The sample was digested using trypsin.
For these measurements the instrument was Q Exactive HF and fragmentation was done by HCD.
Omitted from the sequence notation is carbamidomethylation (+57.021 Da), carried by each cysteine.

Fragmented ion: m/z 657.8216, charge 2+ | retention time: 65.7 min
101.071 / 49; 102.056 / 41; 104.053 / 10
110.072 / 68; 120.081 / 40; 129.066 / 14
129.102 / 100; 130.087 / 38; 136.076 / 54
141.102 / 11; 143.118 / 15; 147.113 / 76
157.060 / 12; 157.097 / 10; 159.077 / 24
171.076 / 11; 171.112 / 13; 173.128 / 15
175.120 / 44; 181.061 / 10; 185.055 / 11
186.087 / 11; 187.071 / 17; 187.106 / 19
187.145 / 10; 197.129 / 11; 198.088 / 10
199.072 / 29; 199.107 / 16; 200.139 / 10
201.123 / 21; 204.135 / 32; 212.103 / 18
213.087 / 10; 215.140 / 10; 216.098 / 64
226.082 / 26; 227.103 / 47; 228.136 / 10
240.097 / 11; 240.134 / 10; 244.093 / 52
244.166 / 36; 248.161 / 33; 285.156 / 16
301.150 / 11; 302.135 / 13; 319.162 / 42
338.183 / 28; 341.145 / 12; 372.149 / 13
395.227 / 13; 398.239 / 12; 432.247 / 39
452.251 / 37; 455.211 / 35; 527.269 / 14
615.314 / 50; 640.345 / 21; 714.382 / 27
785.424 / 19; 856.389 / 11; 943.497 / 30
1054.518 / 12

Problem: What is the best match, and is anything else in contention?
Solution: NEQGTAVYGFTK
Confidence: 99%

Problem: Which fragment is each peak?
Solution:
ion	m/z
Imm-Q	101.071
Imm-E	102.056
Imm-F	120.081
y(1)-H2O	129.102
y(1)-NH3	130.087
Imm-Y	136.076
y(1)	147.113
a(2)	216.098
b(2)-H2O	226.082
b(2)	244.093
y(2)	248.161
b(3)	372.149
y(3)	395.227
y(4)	452.251
y(10)-H2O²⁺	527.269
y(5)	615.314
y(6)	714.382
y(7)	785.424
y(9)	943.497
y(10)-NH3	1054.518

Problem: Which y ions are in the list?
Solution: y1, y2, y3, y4, y5, y6, y7 and y9.

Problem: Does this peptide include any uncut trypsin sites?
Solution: Count: 0.

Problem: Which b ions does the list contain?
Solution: b2 and b3.